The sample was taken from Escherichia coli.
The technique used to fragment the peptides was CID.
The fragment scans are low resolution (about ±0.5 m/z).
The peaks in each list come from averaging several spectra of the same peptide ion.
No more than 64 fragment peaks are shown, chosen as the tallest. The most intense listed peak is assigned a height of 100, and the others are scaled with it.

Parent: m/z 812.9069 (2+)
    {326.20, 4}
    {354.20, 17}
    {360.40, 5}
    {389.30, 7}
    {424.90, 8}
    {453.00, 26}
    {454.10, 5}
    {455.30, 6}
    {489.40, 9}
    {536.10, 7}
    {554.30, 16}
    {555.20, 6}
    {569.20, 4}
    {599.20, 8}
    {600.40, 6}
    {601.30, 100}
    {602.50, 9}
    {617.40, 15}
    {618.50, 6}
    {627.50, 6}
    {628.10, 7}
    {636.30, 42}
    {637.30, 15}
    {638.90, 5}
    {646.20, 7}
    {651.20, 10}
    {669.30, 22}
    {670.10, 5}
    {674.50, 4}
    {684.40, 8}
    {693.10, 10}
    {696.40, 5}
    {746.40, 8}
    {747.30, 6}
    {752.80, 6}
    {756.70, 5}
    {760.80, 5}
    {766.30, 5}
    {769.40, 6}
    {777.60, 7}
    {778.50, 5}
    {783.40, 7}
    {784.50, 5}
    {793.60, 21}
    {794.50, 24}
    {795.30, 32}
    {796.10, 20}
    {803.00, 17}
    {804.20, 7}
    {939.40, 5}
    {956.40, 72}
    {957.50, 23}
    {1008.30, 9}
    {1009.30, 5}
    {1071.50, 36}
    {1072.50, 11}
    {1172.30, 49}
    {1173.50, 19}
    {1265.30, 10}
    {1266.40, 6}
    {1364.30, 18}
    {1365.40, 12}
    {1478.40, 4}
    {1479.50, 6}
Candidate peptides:
* Q(pyro)EIVTDPLEQEVNK, 99%
Molecular formula: C70H113N17O27
Peaks accounted for:
a3 326.20
b3 354.20
b4 453.00
b4 13C 454.10
y4 489.40
b5 554.30
b5 13C 555.20
y5-H2O 599.20
y5 617.40
y5 13C 618.50
y11(2+) 636.30
b6-H2O 651.20
b6 669.30
y12(2+) 693.10
y6 746.40
b7 766.30
y8-NH3 939.40
y8 956.40
y8 13C 957.50
b9 1008.30
b9 13C 1009.30
y9 1071.50
y9 13C 1072.50
y10 1172.30
y10 13C 1173.50
b11 1265.30
b11 13C 1266.40